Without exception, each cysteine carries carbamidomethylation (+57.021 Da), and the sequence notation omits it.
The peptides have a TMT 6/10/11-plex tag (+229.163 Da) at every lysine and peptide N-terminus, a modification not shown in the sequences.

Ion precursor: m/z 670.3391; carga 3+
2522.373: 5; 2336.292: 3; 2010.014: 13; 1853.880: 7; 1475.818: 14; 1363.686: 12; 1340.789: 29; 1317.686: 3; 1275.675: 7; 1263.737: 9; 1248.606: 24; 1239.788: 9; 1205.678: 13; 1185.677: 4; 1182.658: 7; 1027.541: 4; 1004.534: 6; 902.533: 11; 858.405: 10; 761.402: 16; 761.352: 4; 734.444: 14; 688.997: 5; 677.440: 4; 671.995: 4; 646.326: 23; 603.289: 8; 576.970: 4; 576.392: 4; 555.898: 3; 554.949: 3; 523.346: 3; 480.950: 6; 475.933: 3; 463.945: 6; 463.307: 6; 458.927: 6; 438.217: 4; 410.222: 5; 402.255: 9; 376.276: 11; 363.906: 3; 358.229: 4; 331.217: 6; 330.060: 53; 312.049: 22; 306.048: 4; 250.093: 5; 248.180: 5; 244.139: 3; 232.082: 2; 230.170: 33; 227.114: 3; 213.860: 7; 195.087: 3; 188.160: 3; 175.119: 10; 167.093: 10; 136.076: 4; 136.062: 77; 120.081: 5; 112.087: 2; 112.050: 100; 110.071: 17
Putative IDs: {"TAPFDSRFPN(deam)QNQTR": "99%"}
Modifications: deamidation on N10 | Formula: C84[13C]4H134N25[15N]O28 | Calculated monoisotopic mass: 2007.9965 Da | Error: -0.5 ppm | Backbone bonds with an ion: 8 of 14 | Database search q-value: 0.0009 | Source protein: Cytochrome c oxidase subunit 6B1 (COX6B1, P14854) | Position in protein: 14-28 | Order not fixed by the main ion series: P3-D5, S6-R7, Q11-T14
What each peak is: {"112.087": "imm R-NH3", "120.081": "imm F", "175.119": "y1", "230.170": "intact tag", "331.217": "b1", "402.255": "b2", "646.326": "y5", "761.352": "y6", "761.402": "b5", "858.405": "y7", "1004.534": "b7", "1248.606": "y10", "1363.686": "b10"}

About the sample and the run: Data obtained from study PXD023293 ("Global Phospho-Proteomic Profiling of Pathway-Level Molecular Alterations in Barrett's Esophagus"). Species sampled: Homo sapiens. Sample conditions: material: esophageal biopsy; multiplexed: Barrett's esophagus, paired adjacent normal and non-Barrett's control biopsies. Proteins were digested with trypsin. Note that the instrument was Q Exactive HF-X. Note that fragments of known charge are reported as if singly charged.